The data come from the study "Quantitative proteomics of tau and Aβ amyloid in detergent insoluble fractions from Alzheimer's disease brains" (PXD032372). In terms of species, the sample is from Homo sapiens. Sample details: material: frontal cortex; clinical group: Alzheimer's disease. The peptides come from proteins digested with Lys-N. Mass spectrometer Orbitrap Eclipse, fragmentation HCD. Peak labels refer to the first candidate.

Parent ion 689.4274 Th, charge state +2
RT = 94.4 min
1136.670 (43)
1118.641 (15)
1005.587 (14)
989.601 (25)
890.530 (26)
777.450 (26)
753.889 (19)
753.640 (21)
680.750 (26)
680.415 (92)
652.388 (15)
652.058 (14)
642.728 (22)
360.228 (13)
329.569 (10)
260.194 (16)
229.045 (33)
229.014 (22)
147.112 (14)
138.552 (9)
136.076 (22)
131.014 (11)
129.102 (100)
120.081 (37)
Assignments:
| m/z | ion |
|---|---|
| 120.08 | Imm-F |
| 129.10 | y1-18 |
| 147.11 | y1 |
| 260.19 | y2 |
| 360.23 | int(LFV) |
| 680.42 | prec-18(2+) |
| 777.45 | y7 |
| 890.53 | y8 |
| 989.60 | y9 |
| 1005.59 | b9 |
| 1118.64 | b10 |
| 1136.67 | y10 |
Possible identities:
1) KLFVLFGAEILK	high
Modified residues: none
Theoretical neutral mass: 1376.8432 Da
Precursor error: -2.1 ppm
Matched intensity: 65%
Bond coverage: 7 of 11
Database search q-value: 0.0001
From protein: Transaldolase (TALDO1, P37837)
Position in protein: 86-97
Neutral mass: 1376.840 Da
Residues the ladder does not order: K1-L2, F6-E9